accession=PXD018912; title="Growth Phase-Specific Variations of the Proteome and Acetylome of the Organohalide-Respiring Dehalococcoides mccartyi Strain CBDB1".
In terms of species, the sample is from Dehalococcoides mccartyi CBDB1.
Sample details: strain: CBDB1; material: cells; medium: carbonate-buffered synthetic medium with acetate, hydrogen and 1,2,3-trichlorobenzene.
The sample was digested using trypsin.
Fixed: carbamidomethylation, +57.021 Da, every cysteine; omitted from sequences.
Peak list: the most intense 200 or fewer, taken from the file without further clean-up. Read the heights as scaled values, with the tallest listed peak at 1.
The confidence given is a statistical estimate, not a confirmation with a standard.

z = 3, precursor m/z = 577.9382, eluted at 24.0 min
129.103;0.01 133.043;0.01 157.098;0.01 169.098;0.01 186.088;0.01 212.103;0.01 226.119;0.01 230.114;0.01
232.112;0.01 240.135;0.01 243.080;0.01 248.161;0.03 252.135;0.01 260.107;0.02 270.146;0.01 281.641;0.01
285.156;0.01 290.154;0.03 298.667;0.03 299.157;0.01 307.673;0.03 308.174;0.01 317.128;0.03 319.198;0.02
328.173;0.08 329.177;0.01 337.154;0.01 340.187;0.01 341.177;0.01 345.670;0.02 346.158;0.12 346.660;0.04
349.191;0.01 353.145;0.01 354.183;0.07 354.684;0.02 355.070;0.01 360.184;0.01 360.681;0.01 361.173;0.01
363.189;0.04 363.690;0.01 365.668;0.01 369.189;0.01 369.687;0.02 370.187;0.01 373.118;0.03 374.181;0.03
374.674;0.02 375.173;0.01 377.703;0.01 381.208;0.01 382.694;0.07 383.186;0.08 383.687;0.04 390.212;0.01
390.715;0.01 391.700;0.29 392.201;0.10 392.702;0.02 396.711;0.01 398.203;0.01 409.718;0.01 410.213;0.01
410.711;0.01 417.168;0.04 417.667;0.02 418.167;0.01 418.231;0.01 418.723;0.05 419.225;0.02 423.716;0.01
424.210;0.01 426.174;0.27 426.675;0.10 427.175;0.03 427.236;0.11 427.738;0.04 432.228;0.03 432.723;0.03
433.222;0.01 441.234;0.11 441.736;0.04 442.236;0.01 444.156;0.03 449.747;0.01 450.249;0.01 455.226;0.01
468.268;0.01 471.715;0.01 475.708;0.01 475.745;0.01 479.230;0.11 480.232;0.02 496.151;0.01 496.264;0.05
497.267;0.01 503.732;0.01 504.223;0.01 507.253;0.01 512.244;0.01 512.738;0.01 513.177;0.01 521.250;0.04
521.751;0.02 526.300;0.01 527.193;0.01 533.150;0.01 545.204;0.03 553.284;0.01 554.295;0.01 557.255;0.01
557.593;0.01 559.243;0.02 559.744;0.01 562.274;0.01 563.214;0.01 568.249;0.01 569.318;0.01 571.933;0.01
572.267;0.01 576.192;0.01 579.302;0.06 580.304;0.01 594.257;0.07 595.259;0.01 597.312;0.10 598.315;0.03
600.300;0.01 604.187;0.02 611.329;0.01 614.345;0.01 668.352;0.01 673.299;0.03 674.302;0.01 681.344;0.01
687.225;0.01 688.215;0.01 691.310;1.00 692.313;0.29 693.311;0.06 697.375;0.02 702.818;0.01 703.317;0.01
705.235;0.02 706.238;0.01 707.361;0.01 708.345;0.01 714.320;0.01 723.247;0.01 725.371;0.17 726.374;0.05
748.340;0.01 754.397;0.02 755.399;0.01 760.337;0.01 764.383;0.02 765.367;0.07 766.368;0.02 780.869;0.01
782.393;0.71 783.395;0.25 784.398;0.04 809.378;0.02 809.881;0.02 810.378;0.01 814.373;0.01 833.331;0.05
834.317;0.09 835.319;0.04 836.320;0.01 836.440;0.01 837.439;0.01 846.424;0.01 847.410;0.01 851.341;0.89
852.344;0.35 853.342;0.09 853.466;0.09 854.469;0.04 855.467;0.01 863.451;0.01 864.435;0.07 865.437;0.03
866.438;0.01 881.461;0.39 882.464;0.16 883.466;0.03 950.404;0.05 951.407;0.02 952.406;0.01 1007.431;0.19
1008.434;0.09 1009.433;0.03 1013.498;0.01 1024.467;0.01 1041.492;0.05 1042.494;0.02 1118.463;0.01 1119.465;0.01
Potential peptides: {"NGRPATQGVCPDCATK": "90%"}
Molecular formula: C68H114N24O25S2; Calculated mass: 1730.7828 Da; Precursor mass error: +5.7 ppm; Intensity explained: 90%; Bond coverage: 13 of 15; Taxon: Dehalococcoides mccartyi
Peaks accounted for: {"248.161": "y2", "319.198": "y3", "479.230": "y4", "594.257": "y5", "691.310": "y6", "346.158": "y6++", "851.341": "y7", "426.174": "y7++", "950.404": "y8", "475.708": "y8++", "1007.431": "y9", "504.223": "y9++", "568.249": "y10++", "702.818": "y13++", "780.869": "y14++", "809.378": "y15++", "328.173": "b3", "496.264": "b5", "597.312": "b6", "299.157": "b6++", "725.371": "b7", "363.189": "b7++", "782.393": "b8", "391.700": "b8++", "881.461": "b9", "441.234": "b9++", "1041.492": "b10", "521.250": "b10++", "129.103": "y1-H2O", "673.299": "y6-H2O", "337.154": "y6-H2O++", "833.331": "y7-H2O", "834.317": "y7-NH3", "417.168": "y7-H2O++", "1118.463": "y10-NH3", "559.243": "y10-H2O++", "290.154": "b6-H2O++", "707.361": "b7-H2O", "708.345": "b7-NH3", "354.183": "b7-H2O++", "764.383": "b8-H2O", "765.367": "b8-NH3", "382.694": "b8-H2O++", "383.186": "b8-NH3++", "863.451": "b9-H2O", "864.435": "b9-NH3", "432.228": "b9-H2O++", "432.723": "b9-NH3++", "1024.467": "b10-NH3", "512.244": "b10-H2O++", "512.738": "b10-NH3++", "468.268": "a5", "569.318": "a6", "697.375": "a7", "754.397": "a8", "853.466": "a9", "1013.498": "a10", "571.933": "prec-H2O+++", "157.098": "GV internal", "169.098": "PA internal", "186.088": "QG internal", "212.103": "TQ-H2O internal", "230.114": "TQ internal", "232.112": "VC-CO internal", "252.135": "PAT-H2O internal", "260.107": "VC internal", "270.146": "PAT internal", "285.156": "QGV internal", "317.128": "GVC internal", "373.118": "CPD internal", "398.203": "PATQ internal", "444.156": "PDCA internal", "455.226": "PATQG internal", "533.150": "CPDC internal", "545.204": "PDCAT internal", "554.295": "PATQGV internal", "133.043": "immonium C(cam)", "329.177": "b3 iso1", "346.660": "y6++ iso1", "354.684": "b7-H2O++ iso1", "363.690": "b7++ iso1", "383.687": "b8-NH3++ iso1", "392.201": "b8++ iso1", "392.702": "b8++ iso2", "417.667": "y7-H2O++ iso1", "418.167": "y7-H2O++ iso2", "426.675": "y7++ iso1", "427.175": "y7++ iso2", "433.222": "b9-NH3++ iso1", "441.736": "b9++ iso1", "442.236": "b9++ iso2", "480.232": "y4 iso1", "497.267": "b5 iso1", "521.751": "b10++ iso1", "559.744": "y10-H2O++ iso1", "572.267": "prec-H2O+++ iso1", "595.259": "y5 iso1", "598.315": "b6 iso1", "674.302": "y6-H2O iso1", "692.313": "y6 iso1", "693.311": "y6 iso2", "703.317": "y13++ iso1", "726.374": "b7 iso1", "755.399": "a8 iso1", "766.368": "b8-NH3 iso1", "783.395": "b8 iso1", "784.398": "b8 iso2", "809.881": "y15++ iso1", "810.378": "y15++ iso2", "835.319": "y7-NH3 iso1", "836.320": "y7-NH3 iso2", "852.344": "y7 iso1", "853.342": "y7 iso2", "854.469": "a9 iso1", "855.467": "a9 iso2", "865.437": "b9-NH3 iso1", "866.438": "b9-NH3 iso2", "882.464": "b9 iso1", "883.466": "b9 iso2", "951.407": "y8 iso1", "952.406": "y8 iso2", "1008.434": "y9 iso1", "1009.433": "y9 iso2", "1042.494": "b10 iso1", "1119.465": "y10-NH3 iso1"}